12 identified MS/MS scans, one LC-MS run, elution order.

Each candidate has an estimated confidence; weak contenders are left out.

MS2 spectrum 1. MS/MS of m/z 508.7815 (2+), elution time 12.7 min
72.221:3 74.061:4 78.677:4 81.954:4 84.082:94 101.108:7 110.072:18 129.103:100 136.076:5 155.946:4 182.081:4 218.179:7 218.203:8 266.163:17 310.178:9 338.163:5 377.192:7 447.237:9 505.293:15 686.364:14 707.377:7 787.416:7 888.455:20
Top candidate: KTTPAAHKY
Estimated probability: 99%
PTMs: none | Formula: C46H73N13O13 | Backbone bonds with an ion: 6 of 8 | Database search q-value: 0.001 | Protein match: MIF4G domain-containing protein (MIF4GD, A9UHW6) | Order not shown by the fragments: P4-A6
Fragment ions: 182.081: y1 | 310.178: y2 | 447.237: y3 | 686.364: y6 | 787.416: y7 | 888.455: y8 | 707.377: b7 | 101.108: a1 | 377.192: PAAH internal | 505.293: PAAHK internal | 74.061: Imm-T | 84.082: Imm-K-17 | 110.072: Imm-H | 136.076: Imm-Y

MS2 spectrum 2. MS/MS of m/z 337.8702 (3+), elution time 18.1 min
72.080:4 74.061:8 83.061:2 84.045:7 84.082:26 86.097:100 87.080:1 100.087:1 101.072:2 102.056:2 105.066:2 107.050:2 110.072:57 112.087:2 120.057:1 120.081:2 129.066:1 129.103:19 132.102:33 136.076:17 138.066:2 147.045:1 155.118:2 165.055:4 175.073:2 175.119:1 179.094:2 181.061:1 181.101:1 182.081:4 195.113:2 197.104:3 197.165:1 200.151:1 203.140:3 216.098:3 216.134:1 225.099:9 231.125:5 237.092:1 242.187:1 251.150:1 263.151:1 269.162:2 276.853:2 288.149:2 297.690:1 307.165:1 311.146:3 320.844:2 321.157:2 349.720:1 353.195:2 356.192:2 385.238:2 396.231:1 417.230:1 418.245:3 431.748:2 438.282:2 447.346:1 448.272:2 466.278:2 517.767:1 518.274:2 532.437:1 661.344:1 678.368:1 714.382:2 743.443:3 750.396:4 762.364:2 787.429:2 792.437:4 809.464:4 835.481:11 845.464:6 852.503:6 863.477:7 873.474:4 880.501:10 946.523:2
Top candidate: HSKIKSQAL
Estimated probability: 98%
PTMs: none | Formula: C44H78N14O13 | Backbone bonds with an ion: 6 of 8 | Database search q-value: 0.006 | Protein match: Calcium/calmodulin-dependent protein kinase kinase 2 (CAMKK2, Q96RR4) | Order not shown by the fragments: H1-S2, S6-Q7
Fragment ions: 132.102: y1 | 203.140: y2 | 225.099: b2 | 353.195: b3 | 466.278: b4 | 297.690: b5^2 | 809.464: b7 | 880.501: b8 | 448.272: b4-18 | 792.437: b7-17 | 396.231: b7-18^2 | 863.477: b8-17 | 431.748: b8-18^2 | 197.104: a2 | 438.282: a4 | 852.503: a8 | 216.098: SQ internal | 216.134: SK internal | 242.187: KI internal | 84.045: Imm-Q-17 | 84.082: Imm-K-17 | 86.097: Imm-L/I | 101.072: Imm-Q | 110.072: Imm-H

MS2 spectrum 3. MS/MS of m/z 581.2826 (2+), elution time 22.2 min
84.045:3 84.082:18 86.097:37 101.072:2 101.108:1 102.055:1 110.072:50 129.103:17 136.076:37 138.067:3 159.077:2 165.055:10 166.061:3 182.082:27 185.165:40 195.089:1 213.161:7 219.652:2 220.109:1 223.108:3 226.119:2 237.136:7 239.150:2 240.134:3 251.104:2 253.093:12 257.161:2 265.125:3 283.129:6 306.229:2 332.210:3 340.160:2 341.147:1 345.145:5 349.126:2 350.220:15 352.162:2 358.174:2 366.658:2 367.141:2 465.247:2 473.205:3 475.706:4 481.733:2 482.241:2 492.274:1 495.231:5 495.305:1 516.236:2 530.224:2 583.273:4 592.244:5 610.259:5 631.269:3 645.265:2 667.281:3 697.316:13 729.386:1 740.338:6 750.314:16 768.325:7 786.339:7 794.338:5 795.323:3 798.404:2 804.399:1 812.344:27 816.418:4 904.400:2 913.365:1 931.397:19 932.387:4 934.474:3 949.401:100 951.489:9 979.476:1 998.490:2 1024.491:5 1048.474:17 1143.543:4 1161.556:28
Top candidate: IVHDNKDGTY
Estimated probability: 99%
PTMs: none | Formula: C50H76N14O18 | Backbone bonds with an ion: 7 of 9 | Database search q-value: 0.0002 | Protein match: Filamin-B (FLNB, O75369) | Order not shown by the fragments: K6-G8
Fragment ions: 182.082: y1 | 283.129: y2 | 583.273: y5 | 697.316: y6 | 812.344: y7 | 949.401: y8 | 1048.474: y9 | 213.161: b2 | 350.220: b3 | 465.247: b4 | 340.160: y6-18^2 | 794.338: y7-18 | 795.323: y7-17 | 931.397: y8-18 | 332.210: b3-18 | 804.399: b7-18 | 185.165: a2 | 1161.556: parent | 159.077: GT internal | 237.136: VH internal | 253.093: HD internal | 352.162: VHD internal | 358.174: DNK internal | 495.231: HDNK internal | 84.082: Imm-K-17 | 86.097: Imm-L/I | 101.108: Imm-K | 110.072: Imm-H | 136.076: Imm-Y

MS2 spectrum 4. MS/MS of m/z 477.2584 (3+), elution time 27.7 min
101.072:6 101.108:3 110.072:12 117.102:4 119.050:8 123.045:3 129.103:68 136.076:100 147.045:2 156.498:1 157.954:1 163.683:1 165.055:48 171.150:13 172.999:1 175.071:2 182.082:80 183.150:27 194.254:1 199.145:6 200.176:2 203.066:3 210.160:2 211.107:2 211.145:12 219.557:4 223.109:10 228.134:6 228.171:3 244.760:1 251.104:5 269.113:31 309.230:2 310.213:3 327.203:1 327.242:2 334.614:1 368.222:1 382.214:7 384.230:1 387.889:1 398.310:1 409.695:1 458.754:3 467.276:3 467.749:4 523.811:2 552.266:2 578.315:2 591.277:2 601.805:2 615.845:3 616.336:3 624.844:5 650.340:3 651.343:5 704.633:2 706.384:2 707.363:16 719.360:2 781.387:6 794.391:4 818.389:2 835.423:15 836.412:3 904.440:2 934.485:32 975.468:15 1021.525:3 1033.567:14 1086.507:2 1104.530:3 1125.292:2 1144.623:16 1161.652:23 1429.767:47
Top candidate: KVVQGHRQLDSY
Estimated probability: 99%
PTMs: none | Formula: C62H100N20O19 | Backbone bonds with an ion: 9 of 11 | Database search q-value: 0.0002 | Protein match: Ubiquitin-like modifier-activating enzyme 1 (UBA1, P22314) | Order not shown by the fragments: G5-H6, R7-Q8
Fragment ions: 182.082: y1 | 269.113: y2 | 781.387: y6 | 975.468: y8 | 552.266: y9^2 | 601.805: y10^2 | 651.343: y11^2 | 228.171: b2 | 327.242: b3 | 467.276: b8^2 | 523.811: b9^2 | 1161.652: b10 | 624.844: b11^2 | 251.104: y2-18 | 1086.507: y9-17 | 210.160: b2-18 | 211.145: b2-17 | 309.230: b3-18 | 310.213: b3-17 | 458.754: b8-17^2 | 1144.623: b10-17 | 615.845: b11-18^2 | 616.336: b11-17^2 | 101.108: a1 | 200.176: a2 | 1429.767: parent | 171.150: VV-28 internal | 175.071: DS-28 internal | 199.145: VV internal | 203.066: DS internal | 228.134: VQ internal | 327.203: VVQ internal | 101.072: Imm-Q | 110.072: Imm-H | 136.076: Imm-Y

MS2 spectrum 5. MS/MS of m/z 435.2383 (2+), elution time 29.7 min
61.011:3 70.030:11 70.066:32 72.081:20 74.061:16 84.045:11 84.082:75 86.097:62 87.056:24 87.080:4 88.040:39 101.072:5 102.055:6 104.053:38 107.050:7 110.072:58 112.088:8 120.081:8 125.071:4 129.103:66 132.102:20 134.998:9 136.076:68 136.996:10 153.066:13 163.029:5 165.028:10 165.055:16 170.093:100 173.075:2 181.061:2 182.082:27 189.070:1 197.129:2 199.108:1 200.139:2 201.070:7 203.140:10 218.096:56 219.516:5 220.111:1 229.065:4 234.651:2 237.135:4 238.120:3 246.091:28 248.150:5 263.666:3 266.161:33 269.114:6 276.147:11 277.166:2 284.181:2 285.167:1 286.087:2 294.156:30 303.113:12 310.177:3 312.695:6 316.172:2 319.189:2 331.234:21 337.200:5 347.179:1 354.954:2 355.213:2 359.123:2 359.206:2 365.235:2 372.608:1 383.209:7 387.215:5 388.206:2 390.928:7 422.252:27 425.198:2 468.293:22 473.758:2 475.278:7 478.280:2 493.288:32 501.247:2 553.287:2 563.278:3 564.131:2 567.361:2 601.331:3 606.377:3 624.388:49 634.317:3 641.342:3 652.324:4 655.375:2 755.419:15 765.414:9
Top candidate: NMGVHKAL
Estimated probability: 99%
PTMs: none | Formula: C37H64N12O10S | Backbone bonds with an ion: 7 of 7 | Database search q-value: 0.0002 | Protein match: Protein FAM91A1 (FAM91A1, Q658Y4) | Order not shown by the fragments: none
Fragment ions: 132.102: y1 | 203.140: y2 | 331.234: y3 | 468.293: y4 | 234.651: y4^2 | 567.361: y5 | 284.181: y5^2 | 624.388: y6 | 312.695: y6^2 | 755.419: y7 | 246.091: b2 | 303.113: b3 | 229.065: b2-17 | 286.087: b3-17 | 87.056: a1 | 218.096: a2 | 294.156: GVH internal | 337.200: HKA internal | 422.252: GVHK internal | 425.198: MGVH internal | 72.081: Imm-V | 84.082: Imm-K-17 | 86.097: Imm-L/I | 104.053: Imm-M | 110.072: Imm-H

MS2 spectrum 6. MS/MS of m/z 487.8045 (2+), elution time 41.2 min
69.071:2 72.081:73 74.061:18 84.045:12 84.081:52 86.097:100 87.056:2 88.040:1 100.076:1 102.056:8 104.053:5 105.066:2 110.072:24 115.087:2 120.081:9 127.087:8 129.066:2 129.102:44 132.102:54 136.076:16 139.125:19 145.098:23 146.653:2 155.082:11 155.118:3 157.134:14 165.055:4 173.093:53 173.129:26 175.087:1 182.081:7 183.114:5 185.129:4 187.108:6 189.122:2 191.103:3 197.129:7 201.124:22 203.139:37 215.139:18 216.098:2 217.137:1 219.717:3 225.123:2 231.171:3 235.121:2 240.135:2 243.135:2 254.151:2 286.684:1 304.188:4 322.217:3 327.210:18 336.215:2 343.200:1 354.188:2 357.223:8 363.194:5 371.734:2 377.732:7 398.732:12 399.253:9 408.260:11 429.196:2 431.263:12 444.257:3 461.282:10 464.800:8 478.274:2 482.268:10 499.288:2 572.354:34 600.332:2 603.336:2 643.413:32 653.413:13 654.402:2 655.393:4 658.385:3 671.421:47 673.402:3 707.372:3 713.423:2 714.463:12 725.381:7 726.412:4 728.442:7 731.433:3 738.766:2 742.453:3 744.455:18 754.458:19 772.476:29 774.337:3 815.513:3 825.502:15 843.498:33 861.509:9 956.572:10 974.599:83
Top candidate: SLRSKVTAI
Estimated probability: 98%
PTMs: none | Formula: C42H79N13O13 | Backbone bonds with an ion: 7 of 8 | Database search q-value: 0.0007 | Protein match: BET1 homolog (BET1, O15155) | Order not shown by the fragments: S1-L2
Fragment ions: 132.102: y1 | 203.139: y2 | 304.188: y3 | 201.124: b2 | 357.223: b3 | 444.257: b4 | 572.354: b5 | 286.684: b5^2 | 671.421: b6 | 336.215: b6^2 | 772.476: b7 | 843.498: b8 | 185.129: y2-18 | 183.114: b2-18 | 653.413: b6-18 | 654.402: b6-17 | 327.210: b6-18^2 | 754.458: b7-18 | 377.732: b7-18^2 | 825.502: b8-18 | 173.129: a2 | 815.513: a8 | 974.599: parent | 145.098: TA-28 internal | 155.082: TA-18 internal | 173.093: TA internal | 72.081: Imm-V | 74.061: Imm-T | 84.081: Imm-K-17 | 86.097: Imm-L/I

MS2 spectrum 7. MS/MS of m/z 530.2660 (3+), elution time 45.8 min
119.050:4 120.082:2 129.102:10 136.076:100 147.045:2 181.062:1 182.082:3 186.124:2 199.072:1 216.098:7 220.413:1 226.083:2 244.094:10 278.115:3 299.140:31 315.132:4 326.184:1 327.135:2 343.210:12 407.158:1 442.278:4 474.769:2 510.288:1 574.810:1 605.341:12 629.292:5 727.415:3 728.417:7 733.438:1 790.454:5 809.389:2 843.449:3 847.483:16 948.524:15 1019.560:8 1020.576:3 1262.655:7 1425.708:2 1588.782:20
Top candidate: YYNEATGGKYVPRA
Estimated probability: 99%
PTMs: none | Formula: C72H105N19O22 | Backbone bonds with an ion: 11 of 13 | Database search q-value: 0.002 | Order not shown by the fragments: P12-A14
Fragment ions: 343.210: y3 | 442.278: y4 | 605.341: y5 | 733.438: y6 | 790.454: y7 | 847.483: y8 | 948.524: y9 | 474.769: y9^2 | 1019.560: y10 | 510.288: y10^2 | 574.810: y11^2 | 1262.655: y12 | 1425.708: y13 | 327.135: b2 | 326.184: y3-17 | 299.140: a2 | 1588.782: parent | 186.124: GK internal | 216.098: TGG internal | 226.083: NE-18 internal | 244.094: NE internal | 278.115: YN internal | 315.132: NEA internal | 407.158: YNE internal | 136.076: Imm-Y

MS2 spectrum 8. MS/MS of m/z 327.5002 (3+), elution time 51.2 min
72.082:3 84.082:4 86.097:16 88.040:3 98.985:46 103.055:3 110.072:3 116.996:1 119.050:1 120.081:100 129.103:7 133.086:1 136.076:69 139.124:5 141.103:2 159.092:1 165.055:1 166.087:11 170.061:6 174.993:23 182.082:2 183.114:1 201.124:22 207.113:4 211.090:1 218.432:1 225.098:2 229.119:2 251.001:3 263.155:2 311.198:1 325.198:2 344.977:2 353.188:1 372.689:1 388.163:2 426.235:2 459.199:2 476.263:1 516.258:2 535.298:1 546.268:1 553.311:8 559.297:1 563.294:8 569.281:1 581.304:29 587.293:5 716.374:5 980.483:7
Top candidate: DIKSHYAF
Estimated probability: 95%
PTMs: none | Formula: C46H65N11O13 | Backbone bonds with an ion: 4 of 7 | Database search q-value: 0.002 | Protein match: Calcium and integrin-binding protein 1 (CIB1, Q99828) | Order not shown by the fragments: D1-I2, K3-H5
Fragment ions: 166.087: y1 | 229.119: b2 | 581.304: b5 | 372.689: b6^2 | 426.235: b4-18 | 563.294: b5-18 | 88.040: a1 | 201.124: a2 | 553.311: a5 | 980.483: parent | 225.098: SH internal | 388.163: SHY internal | 459.199: SHYA internal | 516.258: KSHY internal | 84.082: Imm-K-17 | 86.097: Imm-L/I | 110.072: Imm-H | 120.081: Imm-F | 136.076: Imm-Y

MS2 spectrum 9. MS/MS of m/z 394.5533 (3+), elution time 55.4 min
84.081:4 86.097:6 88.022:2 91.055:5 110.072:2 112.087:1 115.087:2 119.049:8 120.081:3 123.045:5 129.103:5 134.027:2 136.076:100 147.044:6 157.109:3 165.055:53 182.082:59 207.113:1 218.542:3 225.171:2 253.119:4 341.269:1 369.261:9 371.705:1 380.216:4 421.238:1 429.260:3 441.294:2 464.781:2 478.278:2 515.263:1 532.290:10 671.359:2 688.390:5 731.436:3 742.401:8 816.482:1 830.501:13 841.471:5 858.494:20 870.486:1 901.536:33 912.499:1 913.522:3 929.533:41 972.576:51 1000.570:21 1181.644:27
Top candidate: RIFDRAVAAY
Estimated probability: 99%
PTMs: none | Formula: C54H84N16O14 | Backbone bonds with an ion: 6 of 9 | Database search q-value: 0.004 | Protein match: UDP-N-acetylglucosamine--peptide N-acetylglucosaminyltransferase 110 kDa subunit (OGT, O15294) | Order not shown by the fragments: R1-D4
Fragment ions: 182.082: y1 | 253.119: y2 | 532.290: b4 | 688.390: b5 | 380.216: b6^2 | 858.494: b7 | 929.533: b8 | 1000.570: b9 | 515.263: b4-17 | 671.359: b5-17 | 742.401: b6-17 | 371.705: b6-17^2 | 841.471: b7-17 | 421.238: b7-17^2 | 912.499: b8-17 | 830.501: a7 | 901.536: a8 | 972.576: a9 | 1181.644: parent | 86.097: Imm-L/I | 112.087: Imm-R-17 | 120.081: Imm-F | 136.076: Imm-Y

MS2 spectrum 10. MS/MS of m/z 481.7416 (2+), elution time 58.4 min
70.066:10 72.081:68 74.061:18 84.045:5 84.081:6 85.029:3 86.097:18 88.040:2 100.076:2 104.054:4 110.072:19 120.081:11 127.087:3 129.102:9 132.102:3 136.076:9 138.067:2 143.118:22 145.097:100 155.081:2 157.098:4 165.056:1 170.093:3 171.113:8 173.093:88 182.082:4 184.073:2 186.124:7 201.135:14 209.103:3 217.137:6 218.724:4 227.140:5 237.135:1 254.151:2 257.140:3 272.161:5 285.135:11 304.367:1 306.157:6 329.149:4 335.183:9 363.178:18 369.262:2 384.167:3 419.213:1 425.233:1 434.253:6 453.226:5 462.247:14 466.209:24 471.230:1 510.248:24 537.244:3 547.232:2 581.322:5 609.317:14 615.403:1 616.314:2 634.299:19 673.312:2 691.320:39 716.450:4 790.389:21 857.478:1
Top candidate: TAVGPAHFY
Estimated probability: 99%
PTMs: none | Formula: C46H63N11O12 | Backbone bonds with an ion: 7 of 8 | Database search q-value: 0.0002 | Protein match: Serum paraoxonase/arylesterase 2 (PON2, Q15165) | Order not shown by the fragments: T1-A2
Fragment ions: 182.082: y1 | 329.149: y2 | 466.209: y3 | 537.244: y4 | 634.299: y5 | 691.320: y6 | 790.389: y7 | 173.093: b2 | 272.161: b3 | 155.081: b2-18 | 254.151: b3-18 | 74.061: a1 | 145.097: a2 | 129.102: VG-28 internal | 143.118: AV-28 internal | 157.098: VG internal | 171.113: AV internal | 209.103: AH internal | 257.140: HF-28 internal | 285.135: HF internal | 306.157: PAH internal | 363.178: GPAH internal | 453.226: PAHF internal | 70.066: Imm-P | 72.081: Imm-V | 110.072: Imm-H | 120.081: Imm-F | 136.076: Imm-Y

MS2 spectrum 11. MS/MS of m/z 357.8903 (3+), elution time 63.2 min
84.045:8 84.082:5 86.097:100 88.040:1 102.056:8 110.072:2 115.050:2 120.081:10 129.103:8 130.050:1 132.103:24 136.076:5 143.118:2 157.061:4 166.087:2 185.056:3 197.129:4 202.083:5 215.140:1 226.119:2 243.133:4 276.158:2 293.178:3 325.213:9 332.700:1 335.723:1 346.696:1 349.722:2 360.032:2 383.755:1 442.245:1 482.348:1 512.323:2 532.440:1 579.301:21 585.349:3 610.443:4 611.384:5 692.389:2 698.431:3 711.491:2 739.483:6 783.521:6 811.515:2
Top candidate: SNKVRILEL
Estimated probability: 99%
PTMs: none | Formula: C47H86N14O14 | Backbone bonds with an ion: 5 of 8 | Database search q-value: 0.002 | Protein match: Fibrillin-1 (FBN1, P35555) | Order not shown by the fragments: S1-N2, K3-R5
Fragment ions: 132.103: y1 | 202.083: b2 | 585.349: b5 | 293.178: b5^2 | 698.431: b6 | 349.722: b6^2 | 811.515: b7 | 243.133: y2-18 | 185.056: b2-17 | 783.521: a7 | 482.348: VRIL internal | 512.323: RILE internal | 84.045: Imm-E-18 | 84.082: Imm-K-17 | 86.097: Imm-L/I | 102.056: Imm-E

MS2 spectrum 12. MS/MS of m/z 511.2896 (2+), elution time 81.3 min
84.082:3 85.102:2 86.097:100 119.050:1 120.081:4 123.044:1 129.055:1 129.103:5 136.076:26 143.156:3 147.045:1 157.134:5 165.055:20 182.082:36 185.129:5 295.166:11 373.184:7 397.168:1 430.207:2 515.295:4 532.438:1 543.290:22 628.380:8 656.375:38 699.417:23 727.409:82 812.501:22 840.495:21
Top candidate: RTDGILALY
Estimated probability: 99%
PTMs: none | Formula: C46H76N12O14 | Backbone bonds with an ion: 6 of 8 | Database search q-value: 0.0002 | Protein match: Mitochondrial dicarboxylate carrier (SLC25A10, Q9UBX3) | Order not shown by the fragments: R1-D3
Fragment ions: 182.082: y1 | 295.166: y2 | 373.184: b3 | 430.207: b4 | 543.290: b5 | 656.375: b6 | 727.409: b7 | 840.495: b8 | 515.295: a5 | 628.380: a6 | 699.417: a7 | 812.501: a8 | 157.134: LA-28 internal | 185.129: LA internal | 86.097: Imm-L/I | 136.076: Imm-Y

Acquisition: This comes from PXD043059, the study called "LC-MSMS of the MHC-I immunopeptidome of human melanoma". Sample origin: Homo sapiens. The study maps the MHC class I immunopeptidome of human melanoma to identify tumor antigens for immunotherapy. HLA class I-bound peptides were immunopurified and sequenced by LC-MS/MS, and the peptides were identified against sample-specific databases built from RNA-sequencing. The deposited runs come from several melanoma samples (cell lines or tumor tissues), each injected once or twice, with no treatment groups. Sample conditions: extract: MHC class I immunoprecipitated peptides. Digestion: none; peptides measured without protease treatment. Tandem mass spectra were obtained on orbitrap.